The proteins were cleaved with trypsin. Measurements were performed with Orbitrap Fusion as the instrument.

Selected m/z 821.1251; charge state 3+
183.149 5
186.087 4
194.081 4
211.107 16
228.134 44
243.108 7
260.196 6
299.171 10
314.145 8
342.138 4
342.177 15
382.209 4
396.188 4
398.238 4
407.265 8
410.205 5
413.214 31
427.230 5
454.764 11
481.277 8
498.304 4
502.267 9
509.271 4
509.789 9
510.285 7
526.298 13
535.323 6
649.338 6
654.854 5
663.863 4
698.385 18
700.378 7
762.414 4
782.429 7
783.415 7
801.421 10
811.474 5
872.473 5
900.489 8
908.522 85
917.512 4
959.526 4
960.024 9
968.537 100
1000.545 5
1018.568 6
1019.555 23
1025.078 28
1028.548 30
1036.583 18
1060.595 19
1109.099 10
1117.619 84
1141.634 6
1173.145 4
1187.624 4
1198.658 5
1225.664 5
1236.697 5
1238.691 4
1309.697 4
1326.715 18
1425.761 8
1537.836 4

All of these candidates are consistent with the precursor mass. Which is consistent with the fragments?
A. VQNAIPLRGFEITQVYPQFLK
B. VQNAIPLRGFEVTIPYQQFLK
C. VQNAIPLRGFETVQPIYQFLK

C.

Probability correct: 99%
Peak labels: y16^2+ (968.54), y7 (908.52), y19^2+ (1117.62), b2 (228.13), b4 (413.21), y17^2+ (1025.08), y8-17 (1019.56), y18^2+ (1060.60), y8 (1036.58), y5 (698.39), b12 (1326.72), b2-17 (211.11), b3 (342.18), b5 (526.30), y7^2+ (454.76), y19-17^2+ (1109.10), internal-NAI (299.17), y16-17^2+ (960.02), internal-QPIY (502.27), y3 (407.27), internal-QNA (314.15), internal-PLRGFE (700.38), y8-17^2+ (510.29), internal-QN (243.11), internal-PIYQF (649.34), y2 (260.20), y4 (535.32), y6 (811.47), b12-18^2+ (654.85), b11 (1225.66), internal-QNAI (427.23), y10 (1236.70), b12-17 (1309.70), y20-17^2+ (1173.15), internal-NA (186.09), b12^2+ (663.86), a5 (498.30), b5-17 (509.27), y16-18^2+ (959.53), b4-17 (396.19), internal-PIYQFL (762.41)